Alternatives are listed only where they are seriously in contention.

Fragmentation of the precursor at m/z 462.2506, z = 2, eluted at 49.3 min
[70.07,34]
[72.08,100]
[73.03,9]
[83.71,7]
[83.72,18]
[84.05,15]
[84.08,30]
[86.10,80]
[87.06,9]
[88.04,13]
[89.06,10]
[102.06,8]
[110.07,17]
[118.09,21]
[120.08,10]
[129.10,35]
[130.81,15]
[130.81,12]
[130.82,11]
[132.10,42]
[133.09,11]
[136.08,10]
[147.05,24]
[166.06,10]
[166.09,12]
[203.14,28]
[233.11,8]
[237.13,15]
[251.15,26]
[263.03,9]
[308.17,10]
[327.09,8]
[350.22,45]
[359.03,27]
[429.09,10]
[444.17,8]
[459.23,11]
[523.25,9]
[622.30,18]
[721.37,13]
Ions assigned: 72.08 is Imm-V; 86.10 is Imm-L/I; 88.04 is Imm-D; 110.07 is Imm-H; 132.10 is y1; 203.14 is y2; 237.13 is b2; 308.17 is b3; 622.30 is b7; 721.37 is b8
Matches:
1) VHAAADGVAL (99%)
Modifications: none
Precursor mass error: -0.6 ppm
Organism: Homo sapiens
Order not shown by the fragments: V1-H2, A4-G7

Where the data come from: The biological material was derived from Homo sapiens. The sample: material: leukemic blasts; clinical group: acute myeloid leukemia; extract: MHC class I peptides. Protease treatment was omitted before the peptides were measured. MS used: Q Exactive HF.